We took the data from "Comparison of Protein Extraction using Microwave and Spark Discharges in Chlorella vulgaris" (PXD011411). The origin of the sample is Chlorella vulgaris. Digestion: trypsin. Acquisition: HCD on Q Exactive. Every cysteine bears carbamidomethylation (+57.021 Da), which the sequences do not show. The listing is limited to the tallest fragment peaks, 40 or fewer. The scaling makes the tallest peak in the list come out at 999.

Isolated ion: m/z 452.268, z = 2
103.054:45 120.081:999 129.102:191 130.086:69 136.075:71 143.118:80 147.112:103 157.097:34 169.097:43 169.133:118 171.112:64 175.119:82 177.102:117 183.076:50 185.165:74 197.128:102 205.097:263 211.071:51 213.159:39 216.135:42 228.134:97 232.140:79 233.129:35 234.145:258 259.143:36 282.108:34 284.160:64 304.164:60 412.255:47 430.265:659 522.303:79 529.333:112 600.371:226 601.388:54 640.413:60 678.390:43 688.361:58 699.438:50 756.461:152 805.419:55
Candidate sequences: {"FGVAVPVSK": "99%"}
Modified residues: none; Chemical formula: C43H70N10O11; Calculated mass: 902.5226 Da; Intensity explained: 80%; Bond coverage: 7 of 8; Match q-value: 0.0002; Protein match: SAP domain-containing protein (D9Q98_005009, A0A9D4TPL9); Protein positions: 203-211; Protein's organism: Chlorella vulgaris; Precursor neutral mass: 902.521 Da
Explained peaks:
147.112: y1
234.145: y2
430.265: y4
529.333: y5
600.371: y6
699.438: y7
756.461: y8
205.097: b2
304.164: b3
129.102: y1-H2O
130.086: y1-NH3
216.135: y2-H2O
412.255: y4-H2O
177.102: a2
143.118: int VA-CO
157.097: int GV
169.133: int VP-CO
171.112: int VA
197.128: int VP
228.134: int GVA
284.160: int PVS
120.081: Imm-F